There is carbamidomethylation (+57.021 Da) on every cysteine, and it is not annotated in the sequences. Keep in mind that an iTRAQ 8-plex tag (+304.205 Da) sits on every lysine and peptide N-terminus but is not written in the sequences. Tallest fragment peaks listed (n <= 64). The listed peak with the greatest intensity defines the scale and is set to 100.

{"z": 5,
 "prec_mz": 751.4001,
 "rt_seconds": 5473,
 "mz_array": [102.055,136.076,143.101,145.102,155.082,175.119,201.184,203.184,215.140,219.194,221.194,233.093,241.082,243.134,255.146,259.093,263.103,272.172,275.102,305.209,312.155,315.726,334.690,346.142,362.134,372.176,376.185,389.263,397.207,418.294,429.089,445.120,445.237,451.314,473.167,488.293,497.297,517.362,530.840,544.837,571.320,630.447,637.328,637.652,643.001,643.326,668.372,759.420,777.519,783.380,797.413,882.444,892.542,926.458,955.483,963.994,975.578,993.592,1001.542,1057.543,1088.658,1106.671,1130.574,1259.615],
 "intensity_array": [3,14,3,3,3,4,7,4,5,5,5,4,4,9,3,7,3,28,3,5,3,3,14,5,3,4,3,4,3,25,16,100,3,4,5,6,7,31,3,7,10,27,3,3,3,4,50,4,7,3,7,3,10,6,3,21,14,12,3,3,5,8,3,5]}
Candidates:
  IVLFDTLLEEYSVPNKDNQEEPGLEPR - confident
Monoisotopic mass: 3751.9770 Da | Error: -3.4 ppm | Share of listed intensity explained: 62% | Bond coverage: 14 of 26 | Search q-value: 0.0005 | Protein: CAAX prenyl protease (Zmpste24, A6IS04) | Position in protein: 277-303 | Measured neutral mass: 3751.964 Da | Order taken from the database: L8-V13, P14-Q19, G23-E25
Fragment ions: imm E at 102.06, imm Y at 136.08, int. PG at 155.08, y1 at 175.12, int. TL at 215.14, int. EE-H2O at 241.08, int. LE at 243.13, y2-NH3 at 255.15, int. EE at 259.09, int. FD at 263.10, y2 at 272.17, whole tag at 305.21, y6^2 at 334.69, int. LEE at 372.18, int. LFD at 376.19, int. EPGL at 397.21, b1 at 418.29, b2 at 517.36, y5 at 571.32, b3 at 630.45, y14^3 at 643.00, y14^3 iso1 at 643.33, y6 at 668.37, int. PNKD at 759.42, b4 at 777.52, y7 at 797.41, b5 at 892.54, y8 at 926.46, y14-NH3^2 at 955.48, y14^2 at 963.99, b6-H2O at 975.58, b6 at 993.59, int. PNKDNQ at 1001.54, b7-H2O at 1088.66, b7 at 1106.67

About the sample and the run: Organism of origin: Rattus rattus. Sample conditions: material: INS-1E insulinoma cells; strain: INS-1E. enzyme=trypsin. Fragmentation: HCD; instrument: LTQ Orbitrap Velos.